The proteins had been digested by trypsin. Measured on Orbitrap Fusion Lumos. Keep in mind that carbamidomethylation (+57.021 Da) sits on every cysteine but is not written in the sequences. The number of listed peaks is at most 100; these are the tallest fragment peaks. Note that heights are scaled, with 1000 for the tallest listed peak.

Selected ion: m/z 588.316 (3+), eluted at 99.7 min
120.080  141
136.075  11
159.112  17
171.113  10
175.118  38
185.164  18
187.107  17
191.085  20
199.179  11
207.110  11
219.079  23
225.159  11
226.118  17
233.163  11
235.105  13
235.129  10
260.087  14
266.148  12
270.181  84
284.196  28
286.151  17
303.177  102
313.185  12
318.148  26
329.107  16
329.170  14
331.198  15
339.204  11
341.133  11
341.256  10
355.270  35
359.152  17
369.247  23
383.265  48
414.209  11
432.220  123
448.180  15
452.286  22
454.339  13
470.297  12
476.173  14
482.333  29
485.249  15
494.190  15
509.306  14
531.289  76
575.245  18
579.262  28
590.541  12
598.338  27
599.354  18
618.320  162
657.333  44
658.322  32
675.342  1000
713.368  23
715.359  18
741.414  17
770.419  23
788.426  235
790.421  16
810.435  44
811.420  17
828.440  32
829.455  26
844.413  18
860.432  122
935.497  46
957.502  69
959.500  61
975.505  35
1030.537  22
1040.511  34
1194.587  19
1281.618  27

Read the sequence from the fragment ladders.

For precursor m/z 588.316 and charge 3+: neutral mass 1761.926 Da.

y ladder, read from the C-terminal end, beginning with water plus a proton (19.018):
y1 175.118: +156.100 = R
y2 303.177: +128.059 = Q
y3 432.220: +129.043 = E
y4 531.289: +99.069 = V
y5 618.320: +87.031 = S
y6 675.342: +57.022 = G
y7 788.426: +113.084 = L/I
y8 935.497: +147.071 = F
y? 1194.587: +259.090 = perhaps C(+57.02) + V, or M + Q (order unknown)
y? 1281.618: +87.031 = S
Beyond the last y ion, up to the whole peptide (MH+): 481.32 = a gap that this step does not resolve

b series, reading in from the N-terminus, initial value a proton (1.007):
b? 270.181: +269.174 = perhaps L/I + R (order unknown)
b? 383.265: +113.084 = L/I
b? 482.333: +99.068 = V
b? 741.414: +259.081 = perhaps C(+57.02) + V, or M + Q (order unknown)
b? 828.440: +87.026 = S
b? 975.505: +147.065 = F

Between the cleavages of b 741.414 and y 1194.587, by the precursor mass: 172.06 = perhaps D + G (order unknown)

These steps get as far as [269.174 Da]LVS[172.06 Da]SFLGSVEQR, leaving the gaps open. Mass does not tell L from I, so L stands for either.

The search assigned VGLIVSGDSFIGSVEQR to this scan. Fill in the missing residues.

269.174 Da is VGL, whose residues add up to 269.174.
172.06 Da is GD, whose residues add up to 172.048.
Whole peptide: calculated 1761.926 Da, measured 1761.926.

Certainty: 99%
Identified fragments: 120.080 (F immonium), 159.112 (int VS-CO), 171.113 (int GL), 175.118 (y1), 187.107 (int VS), 235.105 (int SF), 260.087 (int SGD), 266.148 (y4^2), 270.181 (b3), 284.196 (int GLI), 286.151 (y2-NH3), 303.177 (y2), 329.170 (y6-H2O^2), 355.270 (a4), 383.265 (b4), 414.209 (y3-H2O), 432.220 (y3), 454.339 (a5), 482.333 (b5), 531.289 (y4), 618.320 (y5), 657.333 (y6-H2O), 658.322 (y6-NH3), 675.342 (y6), 741.414 (b8), 770.419 (y7-H2O), 788.426 (y7), 810.435 (b9-H2O), 828.440 (b9), 935.497 (y8), 957.502 (b10-H2O), 975.505 (b10), 1194.587 (y11), 1281.618 (y12)